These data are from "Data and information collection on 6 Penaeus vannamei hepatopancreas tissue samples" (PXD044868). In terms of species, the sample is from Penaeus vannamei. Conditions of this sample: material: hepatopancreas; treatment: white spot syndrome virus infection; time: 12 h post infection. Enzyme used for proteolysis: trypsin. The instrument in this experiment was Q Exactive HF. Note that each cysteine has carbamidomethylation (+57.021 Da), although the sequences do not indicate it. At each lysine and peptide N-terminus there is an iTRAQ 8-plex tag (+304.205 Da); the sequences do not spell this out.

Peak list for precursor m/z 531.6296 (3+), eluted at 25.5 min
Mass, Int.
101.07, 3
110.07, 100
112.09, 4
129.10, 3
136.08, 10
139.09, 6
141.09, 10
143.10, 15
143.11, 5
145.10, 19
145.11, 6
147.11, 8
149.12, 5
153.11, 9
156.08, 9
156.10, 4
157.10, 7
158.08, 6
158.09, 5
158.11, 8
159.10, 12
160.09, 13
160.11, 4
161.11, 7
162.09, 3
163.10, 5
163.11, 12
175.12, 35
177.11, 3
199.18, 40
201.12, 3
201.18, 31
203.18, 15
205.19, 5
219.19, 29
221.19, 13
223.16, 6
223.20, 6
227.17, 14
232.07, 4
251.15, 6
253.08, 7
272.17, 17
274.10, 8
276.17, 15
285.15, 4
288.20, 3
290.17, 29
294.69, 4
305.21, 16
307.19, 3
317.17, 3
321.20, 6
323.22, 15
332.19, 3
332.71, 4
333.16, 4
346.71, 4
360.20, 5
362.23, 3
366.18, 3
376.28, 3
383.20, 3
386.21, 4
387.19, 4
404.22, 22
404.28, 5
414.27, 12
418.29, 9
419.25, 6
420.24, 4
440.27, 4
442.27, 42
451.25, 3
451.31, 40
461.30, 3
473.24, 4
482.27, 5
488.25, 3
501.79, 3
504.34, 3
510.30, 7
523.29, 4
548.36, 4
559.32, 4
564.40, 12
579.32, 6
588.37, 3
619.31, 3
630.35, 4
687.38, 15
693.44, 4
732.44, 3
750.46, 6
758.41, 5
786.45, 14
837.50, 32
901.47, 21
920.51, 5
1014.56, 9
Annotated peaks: 175.12 is y1 +R; 559.32 is y5; 630.35 is y6 +A; 687.38 is y7 +G; 786.45 is y8 +V; 901.47 is y9 +D; 451.25 is y9++; 1014.56 is y10 +I; 442.27 is b1 +H; 579.32 is b2 +H; 290.17 is b2++; 346.71 is b3++ +I; 404.22 is b4++ +D; 482.27 is b6++ +VG; 158.09 is y1-NH3; 386.21 is y3-NH3; 414.27 is a1; 285.15 is internal-VGAG; 366.18 is internal-HID; 110.07 is imm H; 112.09 is imm R-NH3; 305.21 is whole tag
Rank 1: HHIDVGAGVIDR
Certainty: 0.99
Modifications: only the fixed ones | Theoretical neutral mass: 1591.8737 Da | Mass error: -4.2 ppm | Bonds covered: 8 of 11 | Species: Penaeus vannamei | Neutral mass: 1591.867 Da | Residues the ladder does not order: G8-D11